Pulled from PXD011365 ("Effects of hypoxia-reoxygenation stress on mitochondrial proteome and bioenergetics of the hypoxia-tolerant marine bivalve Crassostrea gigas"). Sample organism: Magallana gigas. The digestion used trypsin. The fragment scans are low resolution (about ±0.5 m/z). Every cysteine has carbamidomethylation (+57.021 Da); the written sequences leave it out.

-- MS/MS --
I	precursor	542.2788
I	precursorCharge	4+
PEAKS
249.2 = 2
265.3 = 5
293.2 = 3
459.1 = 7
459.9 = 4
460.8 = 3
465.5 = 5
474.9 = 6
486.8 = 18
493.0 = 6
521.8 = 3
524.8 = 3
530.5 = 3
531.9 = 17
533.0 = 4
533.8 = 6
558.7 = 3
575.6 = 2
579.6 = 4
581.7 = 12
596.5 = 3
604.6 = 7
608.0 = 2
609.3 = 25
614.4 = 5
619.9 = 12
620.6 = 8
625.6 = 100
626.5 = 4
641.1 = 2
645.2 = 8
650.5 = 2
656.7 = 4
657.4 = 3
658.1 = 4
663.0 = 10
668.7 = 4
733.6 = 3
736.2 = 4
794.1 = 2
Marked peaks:
486.8: y13+++
293.2: b2 +YE
625.6: b11++ or y17+++
Peptide: YESLTDPSKLDSGKDLEIR (99%)
Chemical formula: C93H152N24O35
Mass error: +0.4 ppm
Intensity explained: 37%
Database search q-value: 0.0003
Residues the ladder does not order: Y1-E2, S3-D6, P7-R19